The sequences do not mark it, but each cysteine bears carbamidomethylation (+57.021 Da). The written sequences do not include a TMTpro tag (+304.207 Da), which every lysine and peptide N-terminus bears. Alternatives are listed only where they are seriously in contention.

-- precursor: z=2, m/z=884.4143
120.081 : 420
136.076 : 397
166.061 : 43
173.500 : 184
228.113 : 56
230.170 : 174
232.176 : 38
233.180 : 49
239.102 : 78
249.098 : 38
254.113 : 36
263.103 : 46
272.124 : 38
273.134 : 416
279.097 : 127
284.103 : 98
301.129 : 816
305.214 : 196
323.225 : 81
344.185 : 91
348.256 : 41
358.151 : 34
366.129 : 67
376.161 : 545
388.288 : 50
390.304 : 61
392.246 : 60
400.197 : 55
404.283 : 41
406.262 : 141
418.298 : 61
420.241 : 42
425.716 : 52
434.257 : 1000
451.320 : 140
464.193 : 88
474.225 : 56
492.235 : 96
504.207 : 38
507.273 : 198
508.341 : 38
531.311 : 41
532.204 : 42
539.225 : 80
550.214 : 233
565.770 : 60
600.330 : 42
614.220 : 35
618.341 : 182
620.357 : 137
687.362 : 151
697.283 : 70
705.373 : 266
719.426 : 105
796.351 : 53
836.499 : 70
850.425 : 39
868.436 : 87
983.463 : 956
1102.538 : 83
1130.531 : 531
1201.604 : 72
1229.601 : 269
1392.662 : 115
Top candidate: EPSSYDFVYHYG
Match confidence: almost certain
Also possible: none found
Calculated monoisotopic mass: 1766.8113 Da
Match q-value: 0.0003
From protein: Engulfment and cell motility 2 (Elmo2, A0A8I6G6K9)
Residues: 723-734
Taxon: Rattus norvegicus
Precursor neutral mass: 1766.814 Da
Order not fixed by the main ion series: Y11-G12
Identified fragments: imm(F) at 120.081 | imm(Y) at 136.076 | y(2) at 239.102 | int(PSS-H2O) at 254.113 | int(DF) at 263.103 | int(PSS) at 272.124 | int(YH-CO) at 273.134 | int(YD) at 279.097 | int(YH) at 301.129 | whole tag at 305.214 | y(3)-H2O at 358.151 | int(SYD) at 366.129 | y(3) at 376.161 | int(VYH) at 400.197 | a(1) at 406.262 | b(1) at 434.257 | int(YHY) at 464.193 | b(2) at 531.311 | y(4) at 539.225 | int(PSSYD) at 550.214 | b(3)-H2O at 600.330 | b(3) at 618.341 | b(4)-H2O at 687.362 | int(PSSYDF) at 697.283 | b(4) at 705.373 | b(5)-H2O at 850.425 | b(5) at 868.436 | b(6) at 983.463 | a(7) at 1102.538 | b(7) at 1130.531 | a(8) at 1201.604 | b(8) at 1229.601 | b(9) at 1392.662

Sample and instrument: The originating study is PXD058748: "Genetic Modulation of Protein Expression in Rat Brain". The sample was sourced from Rattus norvegicus. Sample details: material: whole brain. Digestion protease: trypsin. Spectra were acquired by HCD fragmentation; the instrument was Orbitrap Fusion.